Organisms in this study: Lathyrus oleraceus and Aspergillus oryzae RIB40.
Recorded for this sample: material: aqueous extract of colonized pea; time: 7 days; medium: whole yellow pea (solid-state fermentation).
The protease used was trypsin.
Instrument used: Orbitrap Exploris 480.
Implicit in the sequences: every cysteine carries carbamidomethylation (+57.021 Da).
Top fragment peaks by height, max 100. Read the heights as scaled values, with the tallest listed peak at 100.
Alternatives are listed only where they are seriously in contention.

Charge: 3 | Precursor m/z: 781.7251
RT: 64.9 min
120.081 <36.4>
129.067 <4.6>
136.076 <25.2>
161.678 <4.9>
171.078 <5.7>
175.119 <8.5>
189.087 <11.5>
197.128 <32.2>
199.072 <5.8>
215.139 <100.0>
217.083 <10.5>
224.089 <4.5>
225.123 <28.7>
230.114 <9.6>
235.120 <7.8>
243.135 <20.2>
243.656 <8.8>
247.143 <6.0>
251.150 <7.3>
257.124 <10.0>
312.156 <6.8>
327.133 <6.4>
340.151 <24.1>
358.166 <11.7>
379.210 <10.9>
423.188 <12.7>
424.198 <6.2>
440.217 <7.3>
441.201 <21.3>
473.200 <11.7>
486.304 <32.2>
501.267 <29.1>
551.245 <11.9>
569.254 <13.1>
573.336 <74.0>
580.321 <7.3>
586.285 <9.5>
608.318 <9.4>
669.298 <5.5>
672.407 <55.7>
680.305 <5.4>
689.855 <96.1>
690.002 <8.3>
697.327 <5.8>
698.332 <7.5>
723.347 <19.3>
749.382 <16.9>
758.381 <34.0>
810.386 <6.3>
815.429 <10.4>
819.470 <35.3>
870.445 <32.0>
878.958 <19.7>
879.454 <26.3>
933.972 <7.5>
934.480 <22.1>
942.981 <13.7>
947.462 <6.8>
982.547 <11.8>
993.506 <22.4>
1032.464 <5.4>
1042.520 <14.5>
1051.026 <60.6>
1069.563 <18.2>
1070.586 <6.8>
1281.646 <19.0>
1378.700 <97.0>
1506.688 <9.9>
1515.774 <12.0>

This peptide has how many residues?
The peptide has 20 residues.

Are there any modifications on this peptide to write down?
No, none.

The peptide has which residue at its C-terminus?
Arginine, written R.

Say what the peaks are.
y1 +R	175.119
y4 +PLT	486.304
y4++	243.656
y5 +S	573.336
y6 +V	672.407
y7 +F	819.470
y8 +Y	982.547
y9 +S	1069.563
y11 +PD	1281.646
y12 +P	1378.700
y12++	689.855
y13 +H	1515.774
y13++	758.381
y15++ +QI	878.958
y16++ +Q	942.981
y17++ +T	993.506
y18++ +D	1051.026
b2 +EL	243.135
b3 +D	358.166
y13-H2O++	749.382
y15-NH3++	870.445
y16-H2O++	933.972
y16-NH3++	934.480
y18-NH3++	1042.520
b2-H2O	225.123
b3-H2O	340.151
b4-H2O	441.201
b5-H2O	569.254
b6-H2O	697.327
b7-H2O	810.386
b8-H2O	947.462
b13-H2O	1506.688
a2	215.139
int DT-CO	189.087
int DT-H2O	199.072
int DT	217.083
int TQ	230.114
int HP	235.120
int FV	247.143
int IH	251.150
int QQ	257.124
int QIH	379.210
int DTQQ	473.200
immonium F	120.081
immonium Y	136.076
y15++ isotope	879.454

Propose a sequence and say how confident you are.
* ELDTQQIHPPDSYFVSPLTR - near certain, 99%

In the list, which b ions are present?
b2 and b3.